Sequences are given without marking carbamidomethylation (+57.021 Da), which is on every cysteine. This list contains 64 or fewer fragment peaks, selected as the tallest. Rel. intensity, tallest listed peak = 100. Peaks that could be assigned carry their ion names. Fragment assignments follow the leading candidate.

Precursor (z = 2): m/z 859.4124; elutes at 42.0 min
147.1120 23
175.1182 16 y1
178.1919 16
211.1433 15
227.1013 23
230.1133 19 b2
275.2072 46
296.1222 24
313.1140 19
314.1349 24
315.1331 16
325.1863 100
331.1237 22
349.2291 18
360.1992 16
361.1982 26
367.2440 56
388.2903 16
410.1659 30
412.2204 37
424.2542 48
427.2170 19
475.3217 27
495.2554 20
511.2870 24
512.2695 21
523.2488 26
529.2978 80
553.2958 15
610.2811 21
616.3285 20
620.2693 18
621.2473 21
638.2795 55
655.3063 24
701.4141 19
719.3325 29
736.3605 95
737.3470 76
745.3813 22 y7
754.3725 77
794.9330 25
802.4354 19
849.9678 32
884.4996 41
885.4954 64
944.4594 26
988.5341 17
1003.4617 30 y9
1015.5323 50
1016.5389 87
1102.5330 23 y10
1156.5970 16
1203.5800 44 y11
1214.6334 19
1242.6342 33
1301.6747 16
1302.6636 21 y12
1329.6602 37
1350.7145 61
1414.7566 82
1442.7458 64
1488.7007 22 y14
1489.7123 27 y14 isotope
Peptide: TQGEVTVEEGSLSPER (90%)
Modifications: none
Elemental formula: C70H116N20O30
Error: -3.7 ppm
Protein: FYN-binding protein 2 (FYB2, Q5VWT5)
Position in protein: 303-318
Precursor neutral mass: 1716.810 Da
Likely also present: LPRPPPPEMPESLKK (2+, m/z 858.48): y1 147.1120, b2 211.1433, y2 275.2072, b3 367.2440, y3 388.2903, y4 475.3217, y6 701.4141, b8 884.4996, b9 1015.5323

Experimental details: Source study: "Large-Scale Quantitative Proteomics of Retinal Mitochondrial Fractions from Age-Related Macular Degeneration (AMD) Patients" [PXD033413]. Organism(s): Homo sapiens. Recorded for this sample: material: retinal pigment epithelium, organelle-enriched fraction; clinical group: early AMD (Minnesota Grading System stage 2). Proteins were proteolysed with trypsin. Note that the instrument was Orbitrap Fusion Lumos.